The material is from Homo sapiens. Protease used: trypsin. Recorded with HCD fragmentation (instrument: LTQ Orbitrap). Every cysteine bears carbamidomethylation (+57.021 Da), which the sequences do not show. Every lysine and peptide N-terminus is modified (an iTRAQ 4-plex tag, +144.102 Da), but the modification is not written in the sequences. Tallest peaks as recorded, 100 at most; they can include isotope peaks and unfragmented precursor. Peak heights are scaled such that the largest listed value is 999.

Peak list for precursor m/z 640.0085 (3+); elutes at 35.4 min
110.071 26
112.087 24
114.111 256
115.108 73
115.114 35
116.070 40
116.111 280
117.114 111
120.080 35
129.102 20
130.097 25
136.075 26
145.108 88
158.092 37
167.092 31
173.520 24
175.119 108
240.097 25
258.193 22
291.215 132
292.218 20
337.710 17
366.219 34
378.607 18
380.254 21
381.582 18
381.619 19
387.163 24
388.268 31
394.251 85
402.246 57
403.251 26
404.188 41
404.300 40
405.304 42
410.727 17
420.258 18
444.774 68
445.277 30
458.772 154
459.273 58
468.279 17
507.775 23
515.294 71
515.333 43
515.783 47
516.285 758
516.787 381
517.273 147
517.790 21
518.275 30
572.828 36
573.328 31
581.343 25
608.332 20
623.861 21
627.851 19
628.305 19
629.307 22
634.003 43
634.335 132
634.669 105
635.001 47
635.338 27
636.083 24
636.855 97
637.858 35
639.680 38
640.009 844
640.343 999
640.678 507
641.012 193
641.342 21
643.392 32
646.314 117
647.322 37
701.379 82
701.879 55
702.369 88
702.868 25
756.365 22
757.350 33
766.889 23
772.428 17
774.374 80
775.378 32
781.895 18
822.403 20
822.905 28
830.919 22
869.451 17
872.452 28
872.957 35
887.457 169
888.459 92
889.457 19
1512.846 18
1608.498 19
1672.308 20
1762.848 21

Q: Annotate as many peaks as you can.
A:
640.343,precursor 3+ isotope
640.009,precursor 3+
516.285,b6 2+
640.678,precursor 3+ 2nd isotope
516.787,b6 2+ isotope
116.111,reporter
114.111,reporter
641.012,precursor 3+ 3rd isotope
887.457,y7
458.772,b5 2+
517.273,y4
634.335,precursor-NH3 3+
646.314,y5
117.114,reporter
175.119,y1
634.669,precursor-NH3 3+ isotope
636.855,b8 2+
888.459,y7 isotope
145.108,cleaved tag
702.369,y10 2+
394.251,b4 2+
701.379,b9 2+
774.374,y6
115.108,reporter
515.294,b3
459.273,b5 2+ isotope
402.246,int. EK
701.879,b9 2+ isotope
635.001,precursor-NH3 3+ 2nd isotope
634.003,precursor-H2O 3+
404.188,y3
158.092,y1-NH3
647.322,y5 isotope
572.828,b7 2+
115.114,reporter
872.957,b12 2+ isotope
757.350,y6-NH3
775.378,y6 isotope
573.328,b7 2+ isotope
518.275,y4 isotope
872.452,b12 2+
822.905,y12-NH3 2+ isotope
635.338,precursor-NH3 3+ 3rd isotope
403.251,int. EK isotope
702.868,y10 2+ isotope
112.087,imm(R-NH3)
387.163,y3-NH3
766.889,y11 2+
507.775,b6-NH3 2+
830.919,y12 2+
756.365,y6-H2O
258.193,b1
822.403,y12-NH3 2+
627.851,b8-H2O 2+
889.457,y7 2nd isotope
628.305,y5-H2O
869.451,y7-H2O

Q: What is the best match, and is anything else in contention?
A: LQEKEDLQELNDR (prob. 99%)

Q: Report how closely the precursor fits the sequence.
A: Error in ppm: -0.5 (calculated m/z 640.0088).

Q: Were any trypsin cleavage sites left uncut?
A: Total missed: 1 (after K4).